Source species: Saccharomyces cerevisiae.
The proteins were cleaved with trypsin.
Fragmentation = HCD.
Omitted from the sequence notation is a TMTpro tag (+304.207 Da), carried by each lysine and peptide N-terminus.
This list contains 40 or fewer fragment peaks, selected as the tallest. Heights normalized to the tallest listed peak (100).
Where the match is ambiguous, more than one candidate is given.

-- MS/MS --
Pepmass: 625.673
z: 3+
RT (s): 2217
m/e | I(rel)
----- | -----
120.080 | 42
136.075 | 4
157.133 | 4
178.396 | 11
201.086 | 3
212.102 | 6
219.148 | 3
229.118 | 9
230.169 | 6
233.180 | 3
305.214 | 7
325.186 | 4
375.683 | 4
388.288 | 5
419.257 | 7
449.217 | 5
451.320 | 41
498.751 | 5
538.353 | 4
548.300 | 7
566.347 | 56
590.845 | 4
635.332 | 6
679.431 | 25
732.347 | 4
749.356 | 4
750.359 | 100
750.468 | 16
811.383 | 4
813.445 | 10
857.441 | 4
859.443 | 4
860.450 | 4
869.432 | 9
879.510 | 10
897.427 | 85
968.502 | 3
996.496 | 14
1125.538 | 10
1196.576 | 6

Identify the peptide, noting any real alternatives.
NESDFVEALDK 99%

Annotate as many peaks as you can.
120.080 [Imm-F] | 201.086 [int EA] | 229.118 [int VE] | 305.214 [whole tag] | 419.257 [b1] | 451.320 [y1] | 548.300 [b2] | 566.347 [y2] | 635.332 [b3] | 679.431 [y3] | 732.347 [b4-18] | 750.359 [b4] | 750.468 [y4] | 869.432 [a5] | 879.510 [y5] | 897.427 [b5] | 968.502 [a6] | 996.496 [b6] | 1125.538 [b7] | 1196.576 [b8]

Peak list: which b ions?
b1, b2, b3, b4, b5, b6, b7 and b8.

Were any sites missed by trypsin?
Zero.